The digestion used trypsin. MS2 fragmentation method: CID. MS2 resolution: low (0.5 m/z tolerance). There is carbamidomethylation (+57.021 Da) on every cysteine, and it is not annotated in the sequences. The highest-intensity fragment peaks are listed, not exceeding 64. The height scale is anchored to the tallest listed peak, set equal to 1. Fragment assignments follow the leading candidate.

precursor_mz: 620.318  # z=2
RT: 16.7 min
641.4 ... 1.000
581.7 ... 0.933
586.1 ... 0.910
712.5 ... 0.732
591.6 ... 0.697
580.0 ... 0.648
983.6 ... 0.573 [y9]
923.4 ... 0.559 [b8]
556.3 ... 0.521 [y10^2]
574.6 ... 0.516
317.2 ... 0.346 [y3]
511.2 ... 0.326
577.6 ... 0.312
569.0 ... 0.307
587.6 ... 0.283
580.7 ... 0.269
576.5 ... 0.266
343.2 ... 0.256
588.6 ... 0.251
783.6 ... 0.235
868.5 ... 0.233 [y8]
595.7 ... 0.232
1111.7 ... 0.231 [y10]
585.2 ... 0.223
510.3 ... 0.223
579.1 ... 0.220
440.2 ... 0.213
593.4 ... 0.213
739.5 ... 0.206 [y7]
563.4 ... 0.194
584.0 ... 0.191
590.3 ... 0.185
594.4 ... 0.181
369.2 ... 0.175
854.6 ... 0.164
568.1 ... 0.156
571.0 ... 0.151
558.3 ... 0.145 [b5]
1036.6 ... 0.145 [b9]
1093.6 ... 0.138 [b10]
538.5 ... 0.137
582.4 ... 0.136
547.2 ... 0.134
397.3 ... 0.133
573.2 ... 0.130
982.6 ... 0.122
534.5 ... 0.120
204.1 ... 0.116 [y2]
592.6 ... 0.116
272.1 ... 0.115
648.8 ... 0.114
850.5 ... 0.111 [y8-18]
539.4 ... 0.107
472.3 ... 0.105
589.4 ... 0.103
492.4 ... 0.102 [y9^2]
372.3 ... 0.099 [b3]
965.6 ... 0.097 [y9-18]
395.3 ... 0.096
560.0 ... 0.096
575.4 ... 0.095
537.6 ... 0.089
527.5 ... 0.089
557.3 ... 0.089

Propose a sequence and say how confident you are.
KKDEGSYDLGK
Estimated probability: 0.99
Not ruled out: none

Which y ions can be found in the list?
y2, y3, y7, y8, y9 and y10.

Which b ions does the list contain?
b3, b5, b8, b9 and b10.

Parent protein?
Syndecan-4 (Sdc4, O35988, Mus musculus), residues 174 to 184 (not unique: other genes encoding it, 1).